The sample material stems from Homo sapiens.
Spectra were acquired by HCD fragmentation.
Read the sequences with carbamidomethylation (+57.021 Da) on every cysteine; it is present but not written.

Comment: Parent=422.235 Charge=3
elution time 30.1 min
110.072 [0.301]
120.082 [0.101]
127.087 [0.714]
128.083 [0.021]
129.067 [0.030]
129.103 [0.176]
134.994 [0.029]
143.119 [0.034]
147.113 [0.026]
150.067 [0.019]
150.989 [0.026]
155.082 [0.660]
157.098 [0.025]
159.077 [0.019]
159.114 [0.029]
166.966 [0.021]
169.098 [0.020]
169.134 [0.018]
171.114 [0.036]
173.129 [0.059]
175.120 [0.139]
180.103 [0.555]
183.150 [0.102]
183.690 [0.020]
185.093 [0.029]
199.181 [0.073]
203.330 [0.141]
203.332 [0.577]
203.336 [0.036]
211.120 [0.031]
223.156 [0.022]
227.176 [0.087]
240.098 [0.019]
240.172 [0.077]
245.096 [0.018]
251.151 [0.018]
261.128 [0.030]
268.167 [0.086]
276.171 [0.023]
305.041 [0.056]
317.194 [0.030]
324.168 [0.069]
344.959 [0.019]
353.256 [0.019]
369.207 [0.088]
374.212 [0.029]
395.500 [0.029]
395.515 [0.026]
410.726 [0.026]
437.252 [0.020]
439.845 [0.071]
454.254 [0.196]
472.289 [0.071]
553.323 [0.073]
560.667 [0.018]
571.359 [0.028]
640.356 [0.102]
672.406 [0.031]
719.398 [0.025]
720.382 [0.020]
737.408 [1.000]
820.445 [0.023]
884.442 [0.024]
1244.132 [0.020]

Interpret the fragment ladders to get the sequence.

The neutral mass is 1263.683 Da for the 3+ precursor at m/z 422.235.

y series, C-terminal end first, starting from the mass of water plus a proton (19.018):
y1 175.120: +156.102 = R
y3 317.194: +142.074 = a mass that would fit A + A
y4 454.254: +137.060 = H
y5 553.323: +99.069 = V
y6 640.356: +87.033 = S
y7 737.408: +97.052 = P
y8 884.442: +147.034 = M(+15.99)
Remainder from the last y ion to MH+: 380.25 = a gap of unknown composition

b ions read from the N-terminal end; the starting point is a proton (1.007):
b2 155.082: +154.075 = possibly G + P
b3 268.167: +113.085 = L/I

From b 268.167, y 884.442 and the neutral mass: 113.09 = L/I

These steps get as far as [gap 154.075]LLM(+15.99)PSVH[gap 142.074]R, leaving the gaps open. L = Leu or Ile.

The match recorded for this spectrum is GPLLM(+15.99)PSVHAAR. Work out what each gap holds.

Gap 154.075 -> GP (154.074)
Gap 142.074 -> AA (142.074)
Peptide mass: 1263.676 Da (calculated).

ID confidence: 99%
Peak labels: y(7) (737.41) | a(2) (127.09) | b(2) (155.08) | imm(H) (110.07) | y(4) (454.25) | y(1) (175.12) | y(6) (640.36) | y(7)^2 (369.21) | internal-LL (227.18) | b(3) (268.17) | a(3) (240.17) | y(5) (553.32) | internal-LL-28 (199.18) | internal-SVH (324.17) | internal-LM(+15.99) (261.13) | y(3) (317.19) | internal-PS (185.09) | internal-LLM(+15.99) (374.21) | y(7)-18 (719.40) | internal-PS-28 (157.10) | y(8) (884.44) | y(8)-64 (820.45) | y(7)-17 (720.38) | internal-M(+15.99)P (245.10)